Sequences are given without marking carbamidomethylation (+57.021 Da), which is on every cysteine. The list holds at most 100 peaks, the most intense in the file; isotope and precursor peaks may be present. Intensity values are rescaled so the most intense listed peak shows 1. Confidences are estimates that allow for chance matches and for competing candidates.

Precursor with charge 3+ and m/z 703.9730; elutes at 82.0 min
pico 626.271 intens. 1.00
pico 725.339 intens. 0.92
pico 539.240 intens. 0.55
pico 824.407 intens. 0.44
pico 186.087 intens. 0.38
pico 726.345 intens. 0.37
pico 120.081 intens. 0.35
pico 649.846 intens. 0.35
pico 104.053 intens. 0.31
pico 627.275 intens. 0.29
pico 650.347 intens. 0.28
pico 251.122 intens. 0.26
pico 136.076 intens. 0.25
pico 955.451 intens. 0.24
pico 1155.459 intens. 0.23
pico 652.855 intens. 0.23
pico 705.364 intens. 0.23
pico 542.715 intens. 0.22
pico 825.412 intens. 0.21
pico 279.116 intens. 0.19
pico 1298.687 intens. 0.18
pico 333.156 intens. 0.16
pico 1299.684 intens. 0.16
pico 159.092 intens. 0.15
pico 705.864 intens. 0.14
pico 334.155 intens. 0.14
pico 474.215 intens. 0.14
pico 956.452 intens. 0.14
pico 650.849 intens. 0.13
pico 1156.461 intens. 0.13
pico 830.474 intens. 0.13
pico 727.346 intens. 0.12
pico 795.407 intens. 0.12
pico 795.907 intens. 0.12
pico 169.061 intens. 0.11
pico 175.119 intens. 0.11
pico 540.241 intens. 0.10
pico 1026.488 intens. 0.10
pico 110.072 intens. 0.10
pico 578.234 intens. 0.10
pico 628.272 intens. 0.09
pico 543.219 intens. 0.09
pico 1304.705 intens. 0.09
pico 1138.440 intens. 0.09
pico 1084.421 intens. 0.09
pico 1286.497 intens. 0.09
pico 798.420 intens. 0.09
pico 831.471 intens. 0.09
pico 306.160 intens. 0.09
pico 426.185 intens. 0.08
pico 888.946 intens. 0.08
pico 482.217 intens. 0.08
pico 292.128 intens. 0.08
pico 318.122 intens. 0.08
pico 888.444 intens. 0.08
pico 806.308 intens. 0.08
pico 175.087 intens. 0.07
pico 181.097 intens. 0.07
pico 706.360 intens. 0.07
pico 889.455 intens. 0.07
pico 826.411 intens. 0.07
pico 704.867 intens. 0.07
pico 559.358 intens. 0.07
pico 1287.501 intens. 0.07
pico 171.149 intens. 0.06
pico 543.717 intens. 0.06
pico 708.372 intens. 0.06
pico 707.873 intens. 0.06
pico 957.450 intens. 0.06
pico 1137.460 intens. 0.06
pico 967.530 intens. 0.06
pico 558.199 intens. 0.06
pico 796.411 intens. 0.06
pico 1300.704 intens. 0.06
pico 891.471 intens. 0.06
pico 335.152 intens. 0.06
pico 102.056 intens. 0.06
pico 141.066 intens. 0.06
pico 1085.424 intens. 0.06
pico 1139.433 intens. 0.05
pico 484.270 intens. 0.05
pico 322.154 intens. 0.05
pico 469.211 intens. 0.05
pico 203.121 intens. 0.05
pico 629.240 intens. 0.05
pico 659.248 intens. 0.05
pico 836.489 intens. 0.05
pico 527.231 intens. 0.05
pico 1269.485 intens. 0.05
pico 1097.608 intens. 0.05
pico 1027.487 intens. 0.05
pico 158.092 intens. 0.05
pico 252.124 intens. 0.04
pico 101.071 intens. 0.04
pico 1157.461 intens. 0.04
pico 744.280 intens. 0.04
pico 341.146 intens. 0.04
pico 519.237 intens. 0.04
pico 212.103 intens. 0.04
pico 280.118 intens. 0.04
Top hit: MFFTCGPNEAMVVSGFCR
Conf.: 99%
Alternative assignments: nothing close
Modifications: only the fixed ones
Formula: C91H136N24O26S4
Calculated mass: 2108.8940 Da
Precursor mass error: +1.5 ppm
Matched intensity: 55%
Bond coverage: 13 of 17
Protein: Flotillin-1 (FLOT1, O75955)
Residues the ladder does not order: M1-F2, C5-G6, P7-E9
Marked peaks:
y5	626.271
y6	725.339
y4	539.240
y7	824.407
y6 13C	726.345
imm. F	120.081
imm. M	104.053
y5 13C	627.275
a2	251.122
y8	955.451
b10	1155.459
y7 13C	825.412
b2	279.116
y8 13C	956.452
b10 13C	1156.461
y6 13C2	727.346
y1	175.119
y4 13C	540.241
y9	1026.488
internal PNEAM	543.219
b10-17	1138.440
b9	1084.421
b11	1286.497
b3	426.185
y3	482.217
internal SGF	292.128
y2-17	318.122
y7 13C2	826.411
b11 13C	1287.501
y8 13C2	957.450
y2	335.152
imm. E	102.056
b9 13C	1085.424
b4	527.231
b11-17	1269.485
y9 13C	1027.487
y1-17	158.092
a2 13C	252.124
b10 13C2	1157.461
b6	744.280
internal PNE	341.146
internal PN	212.103
b2 13C	280.118

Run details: The biological material was derived from Homo sapiens. Proteolytic enzyme: trypsin. Frag. method: HCD.